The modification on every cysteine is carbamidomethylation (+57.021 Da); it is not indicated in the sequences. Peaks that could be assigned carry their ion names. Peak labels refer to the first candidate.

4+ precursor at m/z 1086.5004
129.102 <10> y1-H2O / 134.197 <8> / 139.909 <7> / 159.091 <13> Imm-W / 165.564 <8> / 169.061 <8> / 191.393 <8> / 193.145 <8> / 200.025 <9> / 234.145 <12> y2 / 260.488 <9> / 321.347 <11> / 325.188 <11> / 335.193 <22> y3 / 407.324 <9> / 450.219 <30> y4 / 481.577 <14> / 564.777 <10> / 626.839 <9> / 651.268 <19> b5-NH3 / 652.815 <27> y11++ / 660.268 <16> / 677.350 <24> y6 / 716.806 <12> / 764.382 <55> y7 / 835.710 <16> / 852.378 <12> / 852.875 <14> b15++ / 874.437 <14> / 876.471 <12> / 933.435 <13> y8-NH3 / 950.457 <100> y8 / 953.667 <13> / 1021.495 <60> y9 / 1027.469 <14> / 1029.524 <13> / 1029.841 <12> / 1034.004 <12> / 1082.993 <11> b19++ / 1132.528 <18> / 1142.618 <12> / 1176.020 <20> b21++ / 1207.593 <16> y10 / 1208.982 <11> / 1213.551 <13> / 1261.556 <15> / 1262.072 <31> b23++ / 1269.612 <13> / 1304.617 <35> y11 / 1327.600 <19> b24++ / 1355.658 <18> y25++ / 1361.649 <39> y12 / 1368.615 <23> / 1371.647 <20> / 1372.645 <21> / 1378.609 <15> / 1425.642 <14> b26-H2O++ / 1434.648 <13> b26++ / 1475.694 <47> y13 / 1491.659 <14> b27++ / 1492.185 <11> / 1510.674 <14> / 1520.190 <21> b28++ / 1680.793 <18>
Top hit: NK[Carbamyl]HMNADTDYSIAEAAFNKGETAMTINGPWAWSNIDTSK (doubtful)
Measured neutral mass: 4341.972 Da

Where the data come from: The sample analysed here came from Homo sapiens. Peptides were produced with trypsin as the protease. The instrument in this experiment was Orbitrap Fusion Lumos.